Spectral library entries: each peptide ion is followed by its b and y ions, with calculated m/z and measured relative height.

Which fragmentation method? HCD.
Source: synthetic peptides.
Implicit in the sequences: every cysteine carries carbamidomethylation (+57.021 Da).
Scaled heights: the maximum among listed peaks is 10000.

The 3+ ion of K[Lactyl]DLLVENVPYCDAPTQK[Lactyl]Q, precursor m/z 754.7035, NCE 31
(147.076,7476) <y1>;(215.121,135) <b3^2>;(238.129,104) <y3^2>;(316.150,2590) <b2>;(347.193,10000) <y2>;
(385.718,539) <b6^2>;(429.234,4387) <b3>;(442.740,271) <b7^2>;(475.251,1301) <y3>;(542.318,5352) <b4>;
(576.299,849) <y4>;(591.758,327) <y9^2>;(640.285,417) <y10^2>;(641.387,3330) <b5>;(673.352,8867) <y5>;
(689.819,165) <y11^2>;(770.429,850) <b6>;(843.906,637) <b14^2>;(859.416,491) <y7>;(884.472,4731) <b7>;
(983.541,3555) <b8>;(1182.510,936) <y9>

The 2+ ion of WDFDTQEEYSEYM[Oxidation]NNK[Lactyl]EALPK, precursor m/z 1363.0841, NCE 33
(147.113,1754) <y1>;(244.166,10000) <y2>;(302.114,4019) <b2>;(428.287,2386) <y4>

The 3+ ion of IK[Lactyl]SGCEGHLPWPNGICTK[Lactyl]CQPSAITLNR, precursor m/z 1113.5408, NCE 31
(175.119,4617) <y1>;(201.123,1013) <b3^2>;(289.162,2302) <y2>;(314.207,4265) <b2>;(344.211,328) <y6^2>;
(401.239,829) <b3>;(402.246,884) <y3>;(436.253,452) <y8^2>;(503.294,3772) <y4>;(527.753,803) <b9^2>;
(616.378,2025) <y5>;(687.415,609) <y6>;(747.334,2008) <b6>;(774.867,207) <b13^2>;(803.378,423) <b14^2>;
(859.920,814) <b15^2>;(867.437,1266) <y14^2>;(871.500,10000) <y8>;(952.969,1164) <y16^2>;(999.558,265) <y9>;
(1001.496,106) <y17^2>;(1090.517,400) <b18^2>;(1094.536,2610) <y18^2>;(1151.551,341) <b10>;(1326.604,146) <b22^2>;
(1362.122,921) <b23^2>;(1460.753,224) <y12>;(1605.748,386) <b14>;(1613.266,149) <y27^2>

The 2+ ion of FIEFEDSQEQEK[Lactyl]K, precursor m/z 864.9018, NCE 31
(147.113,10000) <y1>;(261.160,8984) <b2>;(347.229,6714) <y2>;(390.202,6328) <b3>;(431.219,803) <y6^2>;
(476.271,3269) <y3>;(537.271,441) <b4>;(604.330,2539) <y4>;(733.373,2228) <y5>;(734.826,1290) <y11^2>;
(781.340,100) <b6>;(791.368,512) <y12^2>;(861.431,93) <y6>;(868.372,597) <b7>;(948.463,4358) <y7>;
(996.431,396) <b8>;(1063.490,5923) <y8>;(1192.533,3176) <y9>;(1339.601,5747) <y10>;(1468.644,4133) <y11>

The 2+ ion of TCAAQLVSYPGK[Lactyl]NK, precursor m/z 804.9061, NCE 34
(147.113,1158) <y1>;(261.156,1121) <y2>;(461.272,884) <y3>;(518.293,768) <y4>;(532.218,294) <b5>;
(615.346,10000) <y5>;(674.832,210) <b12^2>;(778.409,1897) <y6>;(865.441,2849) <y7>;(964.510,2411) <y8>;
(1077.594,1681) <y9>;(1205.652,690) <y10>;(1276.690,861) <y11>;(1347.727,497) <y12>

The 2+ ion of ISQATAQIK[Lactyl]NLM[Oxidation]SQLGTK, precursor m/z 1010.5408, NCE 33
(147.113,3770) <y1>;(305.182,6641) <y3>;(329.182,4797) <b3>;(400.219,3755) <b4>;(418.266,5752) <y4>;
(501.267,1917) <b5>;(546.325,2856) <y5>;(572.304,2554) <b6>;(633.357,8735) <y6>;(700.362,3823) <b7>;
(780.392,6812) <y7>;(893.476,2905) <y8>;(1007.519,9175) <y9>;(1207.635,10000) <y10>;(1320.719,7534) <y11>;
(1519.815,4653) <y13>

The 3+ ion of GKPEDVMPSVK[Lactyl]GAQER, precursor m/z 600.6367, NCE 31
(175.119,6851) <y1>;(186.124,1515) <b2>;(216.614,202) <y3^2>;(280.643,585) <y5^2>;(304.162,903) <y2>;
(379.181,315) <b7^2>;(380.701,1403) <y6^2>;(412.219,278) <b4>;(430.235,1534) <y7^2>;(432.220,1221) <y3>;
(503.257,1793) <y4>;(522.278,2788) <y9^2>;(527.246,1947) <b5>;(560.279,10000) <y5>;(626.314,906) <b6>;
(757.355,1048) <b7>;(760.395,3665) <y6>;(859.463,1620) <y7>;(941.440,1250) <b9>;(946.495,536) <y8>;
(1040.508,899) <b10>;(1043.548,119) <y9>

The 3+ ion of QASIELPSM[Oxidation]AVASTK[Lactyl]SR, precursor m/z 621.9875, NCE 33
(175.119,1328) <y1>;(200.103,551) <b2>;(262.151,584) <y2>;(287.135,153) <b3>;(361.196,170) <y6^2>;
(400.219,234) <b4>;(462.267,717) <y3>;(529.262,851) <b5>;(563.315,1064) <y4>;(611.808,720) <y11^2>;
(642.346,1511) <b6>;(650.347,4614) <y5>;(668.350,216) <y12^2>;(721.384,10000) <y6>;(739.398,286) <b7>;
(820.452,2629) <y7>;(826.430,326) <b8>;(891.489,2408) <y8>;(973.466,300) <b9>;(1038.525,163) <y9>;
(1044.503,426) <b10>;(1125.557,211) <y10>;(1222.610,163) <y11>

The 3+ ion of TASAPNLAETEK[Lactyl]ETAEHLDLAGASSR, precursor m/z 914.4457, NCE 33
(173.092,10000) <b2>;(175.119,3828) <y1>;(260.124,4734) <b3>;(477.242,5547) <y5>;(513.770,1470) <y10^2>;
(548.279,5669) <y6>;(661.363,9102) <y7>;(664.334,2998) <y13^2>;(776.390,8237) <y8>;(828.913,2402) <y15^2>;
(889.474,3306) <y9>;(893.434,3169) <y16^2>;(943.958,5488) <y17^2>;(1008.479,4004) <y18^2>;(1026.533,6895) <y10>;
(1043.998,4995) <y19^2>;(1100.540,2441) <y20^2>;(1155.575,2878) <y11>;(1157.562,3613) <y21^2>;(1206.088,6226) <y22^2>;
(1226.612,3438) <y12>;(1327.660,4758) <y13>;(1456.703,3386) <y14>

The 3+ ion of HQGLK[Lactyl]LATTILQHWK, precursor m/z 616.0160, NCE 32
(147.113,10000) <y1>;(266.125,4326) <b2>;(318.677,4155) <b5^2>;(333.192,3086) <y2>;(410.737,620) <b7^2>;
(412.742,555) <y6^2>;(436.230,3723) <b4>;(461.261,849) <b8^2>;(463.266,768) <y7^2>;(598.310,5093) <y4>;
(605.851,441) <y10^2>;(636.346,6162) <b5>;(711.394,5449) <y5>;(749.430,3540) <b6>;(757.428,1864) <b13^2>;
(820.468,2681) <b7>;(824.478,3210) <y6>;(921.515,374) <b8>;(925.525,1316) <y7>;(1022.563,457) <b9>;
(1026.573,2285) <y8>;(1097.610,2051) <y9>;(1135.647,124) <b10>;(1248.731,103) <b11>;(1376.790,173) <b12>

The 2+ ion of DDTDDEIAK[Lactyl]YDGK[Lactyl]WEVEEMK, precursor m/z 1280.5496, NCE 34
(147.113,5039) <y1>;(231.061,8545) <b2>;(278.153,3604) <y2>;(332.109,8457) <b3>;(407.196,3677) <y3>;
(447.136,3420) <b4>;(536.238,10000) <y4>;(635.307,6533) <y5>;(691.205,6680) <b6>;(764.349,7520) <y6>;
(804.289,3318) <b7>;(950.429,8198) <y7>;(1207.566,7271) <y9>;(1322.593,6040) <y10>;(1485.657,7891) <y11>;
(1756.810,6816) <y13>

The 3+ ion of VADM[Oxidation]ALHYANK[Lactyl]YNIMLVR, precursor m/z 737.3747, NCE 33
(171.113,6772) <b2>;(175.119,10000) <y1>;(274.187,2050) <y2>;(286.140,5713) <b3>;(387.271,3962) <y3>;
(518.312,5352) <y4>;(631.396,3076) <y5>;(651.811,1152) <b11^2>;(745.439,9268) <y6>;(754.355,1713) <b7>;
(797.414,1700) <y12^2>;(908.502,6816) <y7>;(917.419,1331) <b8>;(962.992,833) <y15^2>;(1020.506,3230) <y16^2>;
(1056.024,1975) <y17^2>;(1102.499,2349) <b10>;(1222.661,2104) <y9>;(1293.698,1864) <y10>;(1302.615,1816) <b11>;
(1456.762,2190) <y11>;(1593.821,1002) <y12>

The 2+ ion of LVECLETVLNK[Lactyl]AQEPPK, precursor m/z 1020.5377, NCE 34
(147.113,1046) <y1>;(213.160,3467) <b2>;(244.166,2463) <y2>;(341.218,10000) <y3>;(342.202,562) <b3>;
(470.261,752) <y4>;(598.320,377) <y5>;(669.357,1609) <y6>;(869.473,919) <y7>;(983.516,1832) <y8>;
(1096.600,2944) <y9>;(1195.668,1156) <y10>;(1296.716,1788) <y11>;(1425.758,1390) <y12>

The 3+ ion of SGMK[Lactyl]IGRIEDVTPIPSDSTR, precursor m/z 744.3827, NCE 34
(145.061,126) <b2>;(175.119,1897) <y1>;(276.101,284) <b3>;(276.167,129) <y2>;(331.659,2404) <y6^2>;
(363.199,5010) <y3>;(388.201,120) <y7^2>;(401.716,297) <b7^2>;(436.727,179) <y8^2>;(458.258,131) <b8^2>;
(476.217,1389) <b4>;(478.226,2124) <y4>;(487.251,174) <y9^2>;(522.779,200) <b9^2>;(565.258,1245) <y5>;
(580.292,1666) <b10^2>;(589.301,605) <b5>;(629.827,141) <b11^2>;(662.310,10000) <y6>;(680.350,416) <b12^2>;
(728.877,496) <b13^2>;(775.394,706) <y7>;(802.424,522) <b7>;(821.923,793) <y15^2>;(872.447,8081) <y8>;
(878.465,556) <y16^2>;(973.495,1013) <y9>;(978.523,320) <y17^2>;(1044.551,738) <b9>;(1072.554,339) <y19^2>;
(1072.563,339) <y10>;(1159.578,3904) <b10>;(1187.590,293) <y11>;(1258.646,1171) <b11>;(1359.694,1781) <b12>;
(1429.717,84) <y13>;(1569.830,244) <b14>